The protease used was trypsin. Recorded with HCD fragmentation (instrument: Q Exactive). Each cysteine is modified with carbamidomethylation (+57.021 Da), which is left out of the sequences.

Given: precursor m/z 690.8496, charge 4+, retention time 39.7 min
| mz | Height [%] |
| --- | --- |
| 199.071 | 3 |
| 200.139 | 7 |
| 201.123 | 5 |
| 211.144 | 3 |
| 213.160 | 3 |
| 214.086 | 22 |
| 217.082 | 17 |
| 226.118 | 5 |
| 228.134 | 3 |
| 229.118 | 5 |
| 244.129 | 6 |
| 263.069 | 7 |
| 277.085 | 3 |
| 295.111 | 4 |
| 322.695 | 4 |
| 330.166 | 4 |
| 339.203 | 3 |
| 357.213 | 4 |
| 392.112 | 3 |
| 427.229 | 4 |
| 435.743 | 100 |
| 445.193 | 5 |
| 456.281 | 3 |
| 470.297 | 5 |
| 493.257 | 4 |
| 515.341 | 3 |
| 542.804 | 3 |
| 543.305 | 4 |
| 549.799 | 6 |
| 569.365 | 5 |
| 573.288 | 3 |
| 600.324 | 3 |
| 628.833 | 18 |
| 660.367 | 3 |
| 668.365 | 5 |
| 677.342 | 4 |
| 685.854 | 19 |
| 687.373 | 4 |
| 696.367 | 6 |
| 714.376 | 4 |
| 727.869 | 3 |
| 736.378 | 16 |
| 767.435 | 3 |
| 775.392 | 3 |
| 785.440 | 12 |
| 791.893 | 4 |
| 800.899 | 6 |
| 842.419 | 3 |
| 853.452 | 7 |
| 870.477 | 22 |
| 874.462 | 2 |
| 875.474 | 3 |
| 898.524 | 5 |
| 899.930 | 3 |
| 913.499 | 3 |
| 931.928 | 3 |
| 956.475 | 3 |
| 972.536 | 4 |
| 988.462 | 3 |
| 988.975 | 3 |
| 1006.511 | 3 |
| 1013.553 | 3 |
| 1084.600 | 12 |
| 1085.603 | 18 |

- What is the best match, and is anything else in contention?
  TDLDKLVIDM[+15.9949]ETNGTLDPEEAIRR
P(correct): 0.99

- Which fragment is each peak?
  y4 at 515.341 | y5^2 at 322.695 | y7 at 870.477 | y7^2 at 435.743 | y8^2 at 493.257 | y9^2 at 549.799 | y10^2 at 600.324 | y11^2 at 628.833 | y12^2 at 685.854 | y13^2 at 736.378 | y14^2 at 800.899 | y16^2 at 931.928 | b2 at 217.082 | b3 at 330.166 | b4 at 445.193 | b5 at 573.288 | b7 at 785.440 | b8 at 898.524 | b9 at 1013.553 | y7-17 at 853.452 | y7-17^2 at 427.229 | y12-17^2 at 677.342 | y13-17^2 at 727.869 | y14-18^2 at 791.893 | y16-64^2 at 899.930 | b2-18 at 199.071 | b6-18 at 668.365 | b7-18 at 767.435 | internal DL-28 at 201.123 | internal LV at 213.160 | internal DL at 229.118 | internal DK at 244.129 | internal DM[+15.9949] at 263.069 | internal M[+15.9949]E at 277.085 | internal LDK at 357.213 | internal DM[+15.9949]E at 392.112 | internal DKLV at 456.281 | internal LDKL at 470.297 | internal PEEAIR at 696.367

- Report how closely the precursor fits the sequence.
  From the calculated m/z, 690.8485, an error of +1.6 ppm follows.

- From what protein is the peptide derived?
  DNA-directed RNA polymerase subunit alpha (rpoA, B6EPU9), residues 196 to 219.

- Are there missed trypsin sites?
  Missed cleavage count: 2; located after K5 and R23.